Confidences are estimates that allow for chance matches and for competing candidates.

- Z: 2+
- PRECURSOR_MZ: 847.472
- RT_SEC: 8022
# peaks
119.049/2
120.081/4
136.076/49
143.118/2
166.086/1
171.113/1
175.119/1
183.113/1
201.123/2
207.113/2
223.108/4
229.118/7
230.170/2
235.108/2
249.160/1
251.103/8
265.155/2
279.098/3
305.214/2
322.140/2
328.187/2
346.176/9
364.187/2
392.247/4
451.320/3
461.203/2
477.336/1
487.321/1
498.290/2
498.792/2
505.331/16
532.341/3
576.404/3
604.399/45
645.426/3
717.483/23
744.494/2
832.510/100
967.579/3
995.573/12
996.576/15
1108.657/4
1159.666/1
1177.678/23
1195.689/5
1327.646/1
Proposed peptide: [TMTpro]-SLVLDYLSYAVF
Probability correct: 99%
Mods: a TMTpro tag on the N-terminus
Formula: C76[13C]7H125N13[15N]2O22
Bond coverage: 10 of 11
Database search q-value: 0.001
Protein: Prolyl 4-hydroxylase subunit alpha-2 (P4ha2, Q60716)
Location: 209-220
Organism: Mus musculus
Termini: one end was not made by the enzyme
What each peak is: y1 = 166.086 | y2 = 265.155 | b1 = 392.247 | b2 = 505.331 | b3 = 604.399 | b4 = 717.483 | b5 = 832.510 | b6 = 995.573 | b7 = 1108.657 | b8 = 1195.689 | b2-18 = 487.321 | b8-18 = 1177.678 | a2 = 477.336 | a3 = 576.404 | a6 = 967.579 | internal AV-28 = 143.118 | internal AV = 171.113 | internal LS-18 = 183.113 | internal LS = 201.123 | internal YA-28 = 207.113 | internal SY-28 = 223.108 | internal LD = 229.118 | internal YA = 235.108 | internal SY = 251.103 | internal DY = 279.098 | internal SYA = 322.140 | internal VLD = 328.187 | internal YLS-18 = 346.176 | internal YLS = 364.187 | imm. F = 120.081 | imm. Y = 136.076 | tag ion = 305.214 | b6 M+1 = 996.576

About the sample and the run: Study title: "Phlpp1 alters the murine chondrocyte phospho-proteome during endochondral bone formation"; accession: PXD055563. Derived from Mus musculus. Conditions of this sample: material: chondrocytes; extract: total protein (unenriched); fraction: 07. The peptides come from proteins digested with trypsin. Recorded on Orbitrap Fusion Lumos.